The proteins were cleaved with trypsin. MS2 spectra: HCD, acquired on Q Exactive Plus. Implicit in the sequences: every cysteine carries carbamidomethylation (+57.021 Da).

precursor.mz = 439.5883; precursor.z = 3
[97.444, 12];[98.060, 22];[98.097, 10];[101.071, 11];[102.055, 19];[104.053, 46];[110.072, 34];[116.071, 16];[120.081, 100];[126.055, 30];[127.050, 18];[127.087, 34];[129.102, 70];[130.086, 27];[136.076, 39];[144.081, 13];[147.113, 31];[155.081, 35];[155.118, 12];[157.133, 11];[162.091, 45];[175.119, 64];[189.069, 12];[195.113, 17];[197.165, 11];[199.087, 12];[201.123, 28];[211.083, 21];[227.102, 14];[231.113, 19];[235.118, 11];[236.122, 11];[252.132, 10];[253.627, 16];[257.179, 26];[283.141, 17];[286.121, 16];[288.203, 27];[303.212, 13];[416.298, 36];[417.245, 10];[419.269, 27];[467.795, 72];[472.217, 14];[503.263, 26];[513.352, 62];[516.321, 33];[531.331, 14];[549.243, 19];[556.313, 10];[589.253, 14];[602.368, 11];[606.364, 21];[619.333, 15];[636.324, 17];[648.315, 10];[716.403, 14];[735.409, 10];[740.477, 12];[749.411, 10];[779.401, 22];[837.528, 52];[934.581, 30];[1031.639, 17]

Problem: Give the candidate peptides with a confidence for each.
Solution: MGPPPPGGLPIKR - almost certain

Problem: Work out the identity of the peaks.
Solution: imm M 104.053; y1 175.119; b2 189.069; GPP internal 252.132; y4(2+) 257.179; b3 286.121; y2 303.212; y3 416.298; y8(2+) 419.269; y9(2+) 467.795; PPPPGG internal 503.263; y4 513.352; y10(2+) 516.321; y7 740.477; y8 837.528; y9 934.581; y10 1031.639